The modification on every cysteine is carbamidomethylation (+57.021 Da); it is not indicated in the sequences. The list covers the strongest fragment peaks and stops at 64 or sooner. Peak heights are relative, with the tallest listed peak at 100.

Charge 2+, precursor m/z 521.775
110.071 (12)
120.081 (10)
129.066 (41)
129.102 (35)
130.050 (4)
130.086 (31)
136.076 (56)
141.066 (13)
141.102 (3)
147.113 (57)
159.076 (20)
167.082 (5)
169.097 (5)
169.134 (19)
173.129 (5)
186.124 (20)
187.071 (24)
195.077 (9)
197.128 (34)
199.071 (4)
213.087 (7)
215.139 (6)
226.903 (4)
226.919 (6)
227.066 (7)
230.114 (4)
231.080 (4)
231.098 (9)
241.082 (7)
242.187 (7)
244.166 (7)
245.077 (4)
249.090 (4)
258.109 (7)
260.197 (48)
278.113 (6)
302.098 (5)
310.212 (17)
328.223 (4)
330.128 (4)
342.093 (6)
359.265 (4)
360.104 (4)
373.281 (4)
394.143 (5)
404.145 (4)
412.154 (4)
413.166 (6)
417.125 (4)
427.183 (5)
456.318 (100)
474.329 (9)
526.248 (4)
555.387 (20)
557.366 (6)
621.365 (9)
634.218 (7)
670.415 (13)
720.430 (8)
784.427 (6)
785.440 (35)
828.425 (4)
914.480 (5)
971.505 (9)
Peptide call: AGQ[Deamidated]DN[Deamidated]VPVLK - 99%
Modifications: deamidation on Q3 and deamidation on N5
Calculated mass: 1041.5342 Da
Explained intensity: 66%
Source protein: Sodium/potassium-transporting ATPase subunit alpha (A4LAB2)
Peaks accounted for:
| m/z | ion |
|---|---|
| 129.066 | b2 |
| 129.102 | y1-H2O |
| 130.086 | y1-NH3 |
| 147.113 | y1 |
| 159.076 | int(GQ[Deamidated]-CO) |
| 169.134 | int(VP-CO) |
| 187.071 | int(GQ[Deamidated]) |
| 197.128 | int(VP) |
| 230.114 | a3 |
| 241.082 | b3-NH3 |
| 242.187 | y2-H2O |
| 245.077 | int(Q[Deamidated]D) |
| 258.109 | b3 |
| 260.197 | y2 |
| 302.098 | int(GQ[Deamidated]D) |
| 310.212 | int(PVL) |
| 330.128 | int(DN[Deamidated]V) |
| 359.265 | y3 |
| 360.104 | int(Q[Deamidated]DN[Deamidated]) |
| 417.125 | int(GQ[Deamidated]DN[Deamidated]) |
| 427.183 | int(DN[Deamidated]VP) |
| 456.318 | y4 |
| 555.387 | y5 |
| 670.415 | y6 |
| 785.440 | y7 |
| 914.480 | y8 |
| 971.505 | y9 |

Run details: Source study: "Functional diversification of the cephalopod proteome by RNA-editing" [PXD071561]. The sample was prepared from Doryteuthis pealeii. The protease used was trypsin. The peptide ions were fragmented by HCD; the mass spectrometer was Orbitrap Exploris 480.